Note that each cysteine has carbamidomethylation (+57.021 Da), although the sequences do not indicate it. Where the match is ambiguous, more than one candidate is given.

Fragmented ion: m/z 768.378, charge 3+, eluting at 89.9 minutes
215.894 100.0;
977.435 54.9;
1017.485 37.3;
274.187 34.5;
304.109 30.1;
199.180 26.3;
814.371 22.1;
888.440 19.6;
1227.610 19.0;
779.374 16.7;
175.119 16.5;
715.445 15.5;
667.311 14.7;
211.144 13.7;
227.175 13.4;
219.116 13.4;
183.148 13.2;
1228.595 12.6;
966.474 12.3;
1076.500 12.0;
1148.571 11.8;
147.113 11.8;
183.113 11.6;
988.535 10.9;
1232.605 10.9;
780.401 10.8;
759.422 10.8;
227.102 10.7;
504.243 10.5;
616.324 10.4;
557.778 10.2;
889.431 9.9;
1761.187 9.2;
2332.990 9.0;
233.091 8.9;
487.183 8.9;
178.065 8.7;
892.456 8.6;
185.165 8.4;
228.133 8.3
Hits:
* RSTLLDSDEPLVYFYDDVR	firm
Modifications: none; Elemental formula: C103H155N25O35; Theoretical neutral mass: 2302.1117 Da; Bonds covered: 8 of 18; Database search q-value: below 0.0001
Identified fragments:
215.894 100.0 ?;
977.435 54.9 y7;
1017.485 37.3 b9;
274.187 34.5 y2;
304.109 30.1 ?;
199.180 26.3 ?;
814.371 22.1 y6;
888.440 19.6 b8;
1227.610 19.0 b11;
779.374 16.7 ?;
175.119 16.5 y1;
715.445 15.5 ?;
667.311 14.7 ?;
211.144 13.7 ?;
227.175 13.4 ?;
219.116 13.4 ?;
183.148 13.2 ?;
1228.595 12.6 ?;
966.474 12.3 ?;
1076.500 12.0 y8;
1148.571 11.8 ?;
147.113 11.8 ?;
183.113 11.6 ?;
988.535 10.9 ?;
1232.605 10.9 ?;
780.401 10.8 ?;
759.422 10.8 ?;
227.102 10.7 ?;
504.243 10.5 y4;
616.324 10.4 ?;
557.778 10.2 ?;
889.431 9.9 ?;
1761.187 9.2 ?;
2332.990 9.0 ?;
233.091 8.9 ?;
487.183 8.9 ?;
178.065 8.7 ?;
892.456 8.6 ?;
185.165 8.4 ?;
228.133 8.3 ?

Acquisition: The sample analysed here came from Bos taurus. Recorded for this sample: material: anterior pituitary; time: 21 weeks of age. Peptides were generated by digestion with trypsin. MS/MS on Q Exactive HF, fragmentation by HCD.